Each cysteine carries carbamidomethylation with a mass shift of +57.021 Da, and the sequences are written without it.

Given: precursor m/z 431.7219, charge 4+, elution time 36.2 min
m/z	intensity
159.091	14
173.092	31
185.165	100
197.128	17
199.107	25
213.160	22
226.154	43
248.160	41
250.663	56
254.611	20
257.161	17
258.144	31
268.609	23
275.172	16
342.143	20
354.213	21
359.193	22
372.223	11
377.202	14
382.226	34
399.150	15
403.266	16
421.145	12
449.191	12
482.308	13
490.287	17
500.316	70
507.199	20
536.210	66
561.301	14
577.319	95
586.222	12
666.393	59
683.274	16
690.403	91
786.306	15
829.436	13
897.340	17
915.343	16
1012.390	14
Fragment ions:
y2 +QK	275.172
y3 +K	403.266
y4 +P	500.316
y4^2	250.663
y7 +VDD	829.436
b2 +VI	213.160
y2-H2O	257.161
y2-NH3	258.144
y4-H2O	482.308
a2	185.165
internal PKQ	354.213
internal PEGD	399.150
internal PEGDH	536.210
internal PEGDHF	683.274
Shortlist:
1. VIPEGDHFVDDPKQK	0.90
Modifications: none | Elemental formula: C77H118N20O25 | Calculated mass: 1722.8577 Da | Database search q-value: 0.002 | Measured neutral mass: 1722.858 Da | Order taken from the database: V1-I2, P3-F8, V9-D11, Q14-K15

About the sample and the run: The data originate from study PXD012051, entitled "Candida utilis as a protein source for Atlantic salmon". Species sampled: Salmo salar. Recorded for this sample: material: blood plasma. The protease used was trypsin. Measured on Q Exactive.